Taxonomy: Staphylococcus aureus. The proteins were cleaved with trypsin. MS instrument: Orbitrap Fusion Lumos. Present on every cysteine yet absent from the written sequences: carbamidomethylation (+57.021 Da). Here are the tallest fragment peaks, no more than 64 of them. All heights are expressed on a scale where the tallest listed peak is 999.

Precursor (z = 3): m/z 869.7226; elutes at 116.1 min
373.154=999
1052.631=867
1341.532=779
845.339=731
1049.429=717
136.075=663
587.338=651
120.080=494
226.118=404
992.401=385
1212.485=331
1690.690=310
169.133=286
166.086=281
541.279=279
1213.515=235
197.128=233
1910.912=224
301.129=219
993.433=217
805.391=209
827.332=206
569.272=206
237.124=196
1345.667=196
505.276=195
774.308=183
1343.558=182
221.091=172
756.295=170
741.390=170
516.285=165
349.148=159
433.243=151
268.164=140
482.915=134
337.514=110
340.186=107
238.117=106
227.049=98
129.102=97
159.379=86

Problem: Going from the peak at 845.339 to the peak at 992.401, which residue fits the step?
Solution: The match is phenylalanine (F): gap 147.062, residue mass 147.068.

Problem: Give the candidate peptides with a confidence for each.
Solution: YHDADATAFGYEYGQIPQM(+15.99)PVAF
Assignment confidence: confident

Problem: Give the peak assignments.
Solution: 120.080: F immonium | 136.075: Y immonium | 166.086: y1 | 169.133: PV-CO internal | 197.128: PV internal | 221.091: GY internal | 226.118: PQ internal | 237.124: y2 | 268.164: PVA internal | 301.129: b2 | 349.148: YGQ internal | 373.154: PQM(+15.99) internal | 433.243: y4 | 569.272: PQM(+15.99)PV internal | 741.390: y7-CH4SO | 756.295: b7-H2O | 774.308: b7 | 805.391: y7 | 827.332: b8-H2O | 845.339: b8 | 992.401: b9 | 1049.429: b10 | 1212.485: b11 | 1341.532: b12

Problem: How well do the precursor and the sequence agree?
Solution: Referenced to the computed m/z of 869.7214, the error is +1.4 ppm.

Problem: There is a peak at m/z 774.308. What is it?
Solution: m/z 774.308 = b7; the first 7 residues (YHDADAT), charge 1+.